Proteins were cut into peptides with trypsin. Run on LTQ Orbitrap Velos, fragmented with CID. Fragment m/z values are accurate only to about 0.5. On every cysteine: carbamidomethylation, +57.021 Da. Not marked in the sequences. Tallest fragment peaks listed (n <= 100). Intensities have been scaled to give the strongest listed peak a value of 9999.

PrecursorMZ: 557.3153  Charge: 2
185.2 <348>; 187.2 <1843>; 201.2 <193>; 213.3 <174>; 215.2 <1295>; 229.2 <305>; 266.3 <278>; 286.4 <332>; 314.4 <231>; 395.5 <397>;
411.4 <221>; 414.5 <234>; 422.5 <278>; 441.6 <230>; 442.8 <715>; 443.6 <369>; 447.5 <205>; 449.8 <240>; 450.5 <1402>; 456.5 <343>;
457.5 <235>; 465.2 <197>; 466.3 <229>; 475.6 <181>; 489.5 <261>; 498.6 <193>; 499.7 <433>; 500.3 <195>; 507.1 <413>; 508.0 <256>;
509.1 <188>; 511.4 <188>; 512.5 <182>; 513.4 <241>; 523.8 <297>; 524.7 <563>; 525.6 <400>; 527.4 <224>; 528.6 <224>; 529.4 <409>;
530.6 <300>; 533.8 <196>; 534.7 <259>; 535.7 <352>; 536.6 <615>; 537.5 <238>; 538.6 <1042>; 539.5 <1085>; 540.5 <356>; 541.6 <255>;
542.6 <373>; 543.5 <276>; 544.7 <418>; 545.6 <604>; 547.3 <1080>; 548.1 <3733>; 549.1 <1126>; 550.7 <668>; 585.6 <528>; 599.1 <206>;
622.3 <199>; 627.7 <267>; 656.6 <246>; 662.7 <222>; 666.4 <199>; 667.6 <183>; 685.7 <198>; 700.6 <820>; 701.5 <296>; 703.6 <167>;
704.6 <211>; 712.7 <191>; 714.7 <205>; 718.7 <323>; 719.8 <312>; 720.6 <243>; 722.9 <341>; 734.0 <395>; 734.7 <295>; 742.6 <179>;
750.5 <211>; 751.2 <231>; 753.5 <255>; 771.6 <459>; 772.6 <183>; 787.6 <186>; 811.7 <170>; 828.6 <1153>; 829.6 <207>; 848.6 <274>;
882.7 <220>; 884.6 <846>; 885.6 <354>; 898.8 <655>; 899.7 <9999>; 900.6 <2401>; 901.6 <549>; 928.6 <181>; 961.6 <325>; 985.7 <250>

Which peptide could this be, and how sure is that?
TIAQDYGVLK(+6.02) (confidence 0.99)

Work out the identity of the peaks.
266.3: y2+, 422.5: y4+, 585.6: y5+, 700.6: y6+, 828.6: y7+, 899.7: y8+, 450.5: y8++, 215.2: b2+, 286.4: b3+, 529.4: b5+, 848.6: b8+, 961.6: b9+, 882.7: y8-NH3+, 187.2: a2+, 548.1: parent-H2O++, 701.5: y6+ M+1, 829.6: y7+ M+1, 900.6: y8+ M+1

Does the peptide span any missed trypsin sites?
None were missed.

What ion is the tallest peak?
Ion: y8+. m/z: 899.7. Corresponds to the last 8 residues (AQDYGVLK), charge 1+.

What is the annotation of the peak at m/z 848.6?
The ion at m/z 848.6 is b8+, corresponding to the first 8 residues (TIAQDYGV), charge 1+.

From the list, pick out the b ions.
b2, b3, b5, b8 and b9.